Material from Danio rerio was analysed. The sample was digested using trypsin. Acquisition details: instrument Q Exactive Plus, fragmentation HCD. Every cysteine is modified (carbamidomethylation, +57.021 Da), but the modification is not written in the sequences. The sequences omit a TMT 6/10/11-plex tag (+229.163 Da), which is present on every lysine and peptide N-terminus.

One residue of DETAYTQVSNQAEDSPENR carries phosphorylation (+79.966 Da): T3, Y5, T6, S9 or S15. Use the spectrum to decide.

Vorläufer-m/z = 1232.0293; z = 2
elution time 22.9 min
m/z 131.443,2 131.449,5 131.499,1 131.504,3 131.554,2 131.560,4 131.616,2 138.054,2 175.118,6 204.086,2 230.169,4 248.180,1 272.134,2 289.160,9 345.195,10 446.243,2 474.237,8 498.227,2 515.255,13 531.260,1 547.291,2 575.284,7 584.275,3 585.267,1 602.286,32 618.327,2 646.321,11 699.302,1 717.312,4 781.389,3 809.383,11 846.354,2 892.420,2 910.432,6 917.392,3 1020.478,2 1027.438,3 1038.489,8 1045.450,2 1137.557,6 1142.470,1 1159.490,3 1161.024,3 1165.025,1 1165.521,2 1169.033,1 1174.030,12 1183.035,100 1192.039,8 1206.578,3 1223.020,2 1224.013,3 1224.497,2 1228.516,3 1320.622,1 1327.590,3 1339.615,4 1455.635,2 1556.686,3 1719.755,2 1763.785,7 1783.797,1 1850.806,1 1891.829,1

DETAYTQVS[+79.9663]NQAEDSPENR, modified at S9. Modification at S9 explains b6 at 910.432, b7 at 1038.489 and b8 at 1137.557; modification at T6 does not. A modification at S9 accounts for b5 at 809.383, b6 at 910.432 and b7 at 1038.489, whereas one at Y5 does not. The fragment evidence, b4 at 646.321, b5 at 809.383 and b7 at 1038.489, agrees with S9 but not with T3.

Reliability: 0.99
Fragment matches:
y1 175.118
intact tag 230.169
y2-NH3 272.134
y2 289.160
b1 345.195
a2 446.243
b2 474.237
y4-NH3 498.227
y4 515.255
a3 547.291
b3 575.284
y5-H2O 584.275
y5 602.286
a4 618.327
b4 646.321
y6-H2O 699.302
y6 717.312
a5 781.389
b5 809.383
y7 846.354
b6-H2O 892.420
b6 910.432
y8 917.392
b7-H2O 1020.478
y9-H2O 1027.438
b7 1038.489
y9 1045.450
b8 1137.557
y10-NH3 1142.470
y10 1159.490
parent-H3PO4²⁺ 1183.035
b9-H3PO4 1206.578
parent-H2O²⁺ 1223.020
y11-H3PO4 1228.516
b10-H3PO4 1320.622
y12-H3PO4 1327.590
y13-H3PO4 1455.635
y14-H3PO4 1556.686
y15-H3PO4 1719.755
b14-H3PO4 1763.785
b15-H3PO4 1850.806
y17-H3PO4 1891.829